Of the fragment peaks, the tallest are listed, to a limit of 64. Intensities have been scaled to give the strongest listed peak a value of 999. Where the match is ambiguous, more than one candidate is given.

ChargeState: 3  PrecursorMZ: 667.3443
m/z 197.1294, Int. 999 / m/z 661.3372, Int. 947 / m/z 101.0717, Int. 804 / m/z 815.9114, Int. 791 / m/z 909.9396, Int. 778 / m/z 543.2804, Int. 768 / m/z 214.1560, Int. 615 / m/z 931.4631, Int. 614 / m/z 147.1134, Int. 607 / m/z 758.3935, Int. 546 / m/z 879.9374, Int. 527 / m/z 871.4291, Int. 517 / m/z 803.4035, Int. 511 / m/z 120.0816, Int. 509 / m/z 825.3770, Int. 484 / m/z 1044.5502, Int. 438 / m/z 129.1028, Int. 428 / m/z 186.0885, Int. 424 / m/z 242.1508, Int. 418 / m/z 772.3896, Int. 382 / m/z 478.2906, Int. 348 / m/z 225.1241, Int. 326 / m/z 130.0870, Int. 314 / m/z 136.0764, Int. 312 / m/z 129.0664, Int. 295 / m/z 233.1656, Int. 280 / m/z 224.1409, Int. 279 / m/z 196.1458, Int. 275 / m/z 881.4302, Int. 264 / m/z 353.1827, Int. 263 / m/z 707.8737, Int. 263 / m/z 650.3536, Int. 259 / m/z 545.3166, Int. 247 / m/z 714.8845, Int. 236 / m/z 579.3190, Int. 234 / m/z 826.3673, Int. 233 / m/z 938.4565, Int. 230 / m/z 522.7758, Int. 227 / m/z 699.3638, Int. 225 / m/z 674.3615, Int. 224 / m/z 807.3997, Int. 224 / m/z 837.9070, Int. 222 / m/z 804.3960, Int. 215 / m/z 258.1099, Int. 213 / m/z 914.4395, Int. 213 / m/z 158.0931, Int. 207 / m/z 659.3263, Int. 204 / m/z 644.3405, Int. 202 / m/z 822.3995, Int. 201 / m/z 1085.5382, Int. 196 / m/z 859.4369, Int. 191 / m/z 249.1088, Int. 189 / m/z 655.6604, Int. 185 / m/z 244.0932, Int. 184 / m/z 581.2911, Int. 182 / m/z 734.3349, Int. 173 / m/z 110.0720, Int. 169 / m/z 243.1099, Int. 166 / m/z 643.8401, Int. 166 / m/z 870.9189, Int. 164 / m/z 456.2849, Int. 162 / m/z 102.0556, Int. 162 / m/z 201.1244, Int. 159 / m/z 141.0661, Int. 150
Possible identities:
1. QLQDTQELLQEENRQK [99%]
Modified residues: none
Monoisotopic mass: 1998.9970 Da
Error: +7.0 ppm
Bond coverage: 12 of 15
Protein: Myosin-9 (MYH9, P35579)
Location: 1309-1324
Organism: Homo sapiens
Neutral mass: 1999.011 Da
Order not fixed by the main ion series: Q1-L2, N13-Q15
Interpreted peaks:
- y1, 147.11
- y4, 545.32
- y5, 674.36
- y6, 803.40
- y7, 931.46
- y8, 1044.55
- y8++, 522.78
- y9++, 579.32
- y10++, 643.84
- y11++, 707.87
- y12++, 758.39
- y13++, 815.91
- y14++, 879.94
- b2, 242.15
- y1-H2O, 129.10
- y1-NH3, 130.09
- y7-NH3, 914.44
- y11-NH3++, 699.36
- y13-NH3++, 807.40
- y14-NH3++, 871.43
- b2-H2O, 224.14
- b2-NH3, 225.12
- b3-NH3, 353.18
- b7-H2O, 825.38
- b7-NH3, 826.37
- b8-H2O, 938.46
- a1, 101.07
- a2, 214.16
- precursor-H2O+++, 661.34
- int(QD), 244.09
- int(QE), 258.11
- immonium E, 102.06
- y10++ 13C, 644.34

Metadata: The sample comes from Homo sapiens. Recorded for this sample: method: Q Exactive, LC-MS/MS. Dissociation method: HCD.